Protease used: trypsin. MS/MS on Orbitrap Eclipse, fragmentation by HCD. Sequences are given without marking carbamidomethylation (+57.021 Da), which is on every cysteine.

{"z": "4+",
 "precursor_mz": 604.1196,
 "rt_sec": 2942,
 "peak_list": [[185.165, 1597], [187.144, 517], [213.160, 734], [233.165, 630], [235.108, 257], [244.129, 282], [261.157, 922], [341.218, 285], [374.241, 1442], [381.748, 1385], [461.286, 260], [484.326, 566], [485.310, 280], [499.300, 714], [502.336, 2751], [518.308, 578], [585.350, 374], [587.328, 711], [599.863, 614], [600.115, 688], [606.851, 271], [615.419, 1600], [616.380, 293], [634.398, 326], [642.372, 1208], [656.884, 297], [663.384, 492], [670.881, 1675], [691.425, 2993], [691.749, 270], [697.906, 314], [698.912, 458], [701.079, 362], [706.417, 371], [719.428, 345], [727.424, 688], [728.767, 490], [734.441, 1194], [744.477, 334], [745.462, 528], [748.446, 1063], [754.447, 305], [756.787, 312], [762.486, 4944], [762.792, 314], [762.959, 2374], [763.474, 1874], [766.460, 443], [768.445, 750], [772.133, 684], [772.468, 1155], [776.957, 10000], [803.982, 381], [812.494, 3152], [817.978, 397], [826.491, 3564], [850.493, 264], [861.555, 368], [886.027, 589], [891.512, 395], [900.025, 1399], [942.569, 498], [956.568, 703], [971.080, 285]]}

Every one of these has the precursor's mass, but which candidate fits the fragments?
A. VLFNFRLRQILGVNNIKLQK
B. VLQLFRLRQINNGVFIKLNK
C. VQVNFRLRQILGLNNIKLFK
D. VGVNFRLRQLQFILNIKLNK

B, i.e. VLQLFRLRQINNGVFIKLNK. Matching the b and y ions to the spectrum gives 4 for A, 22 for B, 4 for C and 8 for D.

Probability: 99%
Annotated peaks:
b13++: 776.957
y6: 762.486
b14++: 826.491
b11++: 691.425
y4: 502.336
y5: 615.419
a2: 185.165
y3: 374.241
b15++: 900.025
y6++: 381.748
y18+++: 734.441
y19+++ isotope: 772.468
b12++: 748.446
y2: 261.157
b13-NH3++: 768.445
b2: 213.160
b12+++: 499.300
b16++: 956.568
precursor-NH3++++ isotope: 600.115
y19+++: 772.133
precursor-NH3++++: 599.863
b13+++: 518.308
y4-H2O: 484.326
y6-NH3: 745.462
b14-NH3++: 817.978
b15-NH3++: 891.512
y7: 861.555
b10++: 634.398
b3: 341.218
y2-NH3: 244.129
y4-NH3: 485.310
y17+++: 691.749
b11+++: 461.286